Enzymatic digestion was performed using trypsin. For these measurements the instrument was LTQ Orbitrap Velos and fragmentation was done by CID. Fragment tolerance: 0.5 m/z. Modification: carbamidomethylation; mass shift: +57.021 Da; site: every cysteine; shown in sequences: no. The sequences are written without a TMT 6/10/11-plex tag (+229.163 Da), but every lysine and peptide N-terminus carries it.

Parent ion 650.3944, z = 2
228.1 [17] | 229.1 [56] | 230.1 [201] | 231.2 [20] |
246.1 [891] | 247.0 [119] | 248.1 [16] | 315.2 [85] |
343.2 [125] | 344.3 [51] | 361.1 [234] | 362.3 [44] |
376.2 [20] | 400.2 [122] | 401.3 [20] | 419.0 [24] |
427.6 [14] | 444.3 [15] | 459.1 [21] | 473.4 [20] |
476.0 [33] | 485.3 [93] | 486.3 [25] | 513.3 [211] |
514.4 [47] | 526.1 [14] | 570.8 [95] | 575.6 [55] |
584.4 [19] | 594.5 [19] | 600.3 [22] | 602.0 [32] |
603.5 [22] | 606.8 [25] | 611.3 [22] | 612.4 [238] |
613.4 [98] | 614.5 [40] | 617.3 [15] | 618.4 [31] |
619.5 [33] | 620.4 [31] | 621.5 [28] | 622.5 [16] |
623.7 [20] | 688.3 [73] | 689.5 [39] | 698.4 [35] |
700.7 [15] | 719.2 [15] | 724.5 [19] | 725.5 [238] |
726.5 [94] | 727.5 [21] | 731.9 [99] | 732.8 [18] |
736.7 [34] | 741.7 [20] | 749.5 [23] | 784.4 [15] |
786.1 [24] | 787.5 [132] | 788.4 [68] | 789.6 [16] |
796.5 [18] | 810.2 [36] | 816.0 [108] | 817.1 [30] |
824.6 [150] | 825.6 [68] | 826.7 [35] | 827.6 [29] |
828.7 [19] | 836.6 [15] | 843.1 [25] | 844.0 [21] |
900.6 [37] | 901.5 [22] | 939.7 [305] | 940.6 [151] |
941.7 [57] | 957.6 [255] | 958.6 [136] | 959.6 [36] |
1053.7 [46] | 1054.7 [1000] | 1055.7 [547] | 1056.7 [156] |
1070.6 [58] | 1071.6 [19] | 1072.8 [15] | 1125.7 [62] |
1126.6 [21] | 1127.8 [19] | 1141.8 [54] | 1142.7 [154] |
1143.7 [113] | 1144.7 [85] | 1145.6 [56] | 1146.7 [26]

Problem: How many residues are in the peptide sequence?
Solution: A total of 10 residues.

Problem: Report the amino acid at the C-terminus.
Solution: It is arginine (R).

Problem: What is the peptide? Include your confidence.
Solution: IGIVLVDDAR [99%]

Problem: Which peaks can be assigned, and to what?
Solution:
  229.1 y2-NH3
  246.1 y2
  315.2 a1
  343.2 b1
  361.1 y3
  362.3 y3 isotope
  400.2 b2
  401.3 b2 isotope
  459.1 y4-NH3
  485.3 a3
  513.3 b3
  514.4 b3 isotope
  612.4 b4
  613.4 b4 isotope
  688.3 y6
  689.5 y6 isotope
  725.5 b5
  726.5 b5 isotope
  787.5 y7
  788.4 y7 isotope
  824.6 b6
  825.6 b6 isotope
  900.6 y8
  901.5 y8 isotope
  939.7 b7
  940.6 b7 isotope
  957.6 y9
  958.6 y9 isotope
  1054.7 b8
  1055.7 b8 isotope
  1125.7 b9
  1126.6 b9 isotope

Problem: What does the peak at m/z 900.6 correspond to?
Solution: The peak at m/z 900.6 belongs to y8, i.e. the last 8 residues (IVLVDDAR), charge 1+.